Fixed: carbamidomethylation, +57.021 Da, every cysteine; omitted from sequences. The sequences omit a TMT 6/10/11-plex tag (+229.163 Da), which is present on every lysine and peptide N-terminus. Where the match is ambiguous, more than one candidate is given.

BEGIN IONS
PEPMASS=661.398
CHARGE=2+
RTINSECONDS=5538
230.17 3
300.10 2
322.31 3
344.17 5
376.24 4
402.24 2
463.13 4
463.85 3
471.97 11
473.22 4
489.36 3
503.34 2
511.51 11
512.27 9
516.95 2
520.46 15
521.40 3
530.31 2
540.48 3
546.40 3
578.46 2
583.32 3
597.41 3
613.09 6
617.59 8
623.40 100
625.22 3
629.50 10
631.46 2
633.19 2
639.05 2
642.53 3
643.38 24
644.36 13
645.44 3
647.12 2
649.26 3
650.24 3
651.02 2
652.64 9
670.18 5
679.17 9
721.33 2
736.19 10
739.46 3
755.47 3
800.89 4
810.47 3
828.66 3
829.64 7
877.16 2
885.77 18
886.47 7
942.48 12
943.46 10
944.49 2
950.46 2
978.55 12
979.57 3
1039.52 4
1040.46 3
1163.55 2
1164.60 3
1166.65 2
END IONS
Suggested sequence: NPAASYLK
How sure: 0.90
Formula: C55[13C]8H102N12[15N]2O16; Calculated monoisotopic mass: 1320.7807 Da; Cleavages seen: 5 of 7; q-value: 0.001; Protein match: Cordon-bleu protein-like 1 (Cobll1, Q3UMF0); Species: Mus musculus; Observed mass: 1320.781 Da
What each peak is: b1 at 344.17, y1 at 376.24, y2 at 489.36, b3 at 512.27, b4 at 583.32, precursor-H2O++ at 652.64, y4 at 739.46, y5 at 810.47, y7 at 978.55, y7 iso1 at 979.57

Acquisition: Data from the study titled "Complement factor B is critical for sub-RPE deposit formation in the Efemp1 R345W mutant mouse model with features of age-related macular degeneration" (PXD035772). Material from Mus musculus was analysed. Digestion enzyme: trypsin. The peptide ions were fragmented by CID; the mass spectrometer was Orbitrap Fusion Lumos. The fragment scans are low resolution (about ±0.5 m/z).